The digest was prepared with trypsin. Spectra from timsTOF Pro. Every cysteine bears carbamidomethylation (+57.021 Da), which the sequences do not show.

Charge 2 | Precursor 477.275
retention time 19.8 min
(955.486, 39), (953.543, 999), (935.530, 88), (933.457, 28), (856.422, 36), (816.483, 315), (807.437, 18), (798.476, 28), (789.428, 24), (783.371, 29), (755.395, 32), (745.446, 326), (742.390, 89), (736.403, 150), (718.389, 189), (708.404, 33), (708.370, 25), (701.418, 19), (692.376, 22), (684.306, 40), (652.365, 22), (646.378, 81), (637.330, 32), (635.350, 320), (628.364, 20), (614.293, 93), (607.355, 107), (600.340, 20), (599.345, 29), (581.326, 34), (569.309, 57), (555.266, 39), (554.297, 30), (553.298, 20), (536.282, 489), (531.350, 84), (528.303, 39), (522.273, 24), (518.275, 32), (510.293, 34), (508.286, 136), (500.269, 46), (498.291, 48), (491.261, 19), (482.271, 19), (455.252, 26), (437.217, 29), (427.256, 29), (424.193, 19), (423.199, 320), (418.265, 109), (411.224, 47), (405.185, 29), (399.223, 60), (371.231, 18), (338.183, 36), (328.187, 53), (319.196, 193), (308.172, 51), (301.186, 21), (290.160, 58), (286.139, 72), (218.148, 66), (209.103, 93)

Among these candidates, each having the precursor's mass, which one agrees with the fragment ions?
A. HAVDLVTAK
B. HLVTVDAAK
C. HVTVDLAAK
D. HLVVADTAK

Candidate A.

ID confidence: 99%
Fragment annotation:
- 218.148: y2
- 319.196: y3
- 418.265: y4
- 531.350: y5
- 646.378: y6
- 745.446: y7
- 816.483: y8
- 209.103: b2
- 308.172: b3
- 423.199: b4
- 536.282: b5
- 635.350: b6
- 736.403: b7
- 807.437: b8
- 301.186: y3-18
- 628.364: y6-18
- 798.476: y8-18
- 290.160: b3-18
- 405.185: b4-18
- 518.275: b5-18
- 718.389: b7-18
- 789.428: b8-18
- 508.286: a5
- 607.355: a6
- 708.404: a7
- 953.543: p
- 286.139: int. AVD
- 328.187: int. VDL
- 399.223: int. AVDL
- 427.256: int. VDLV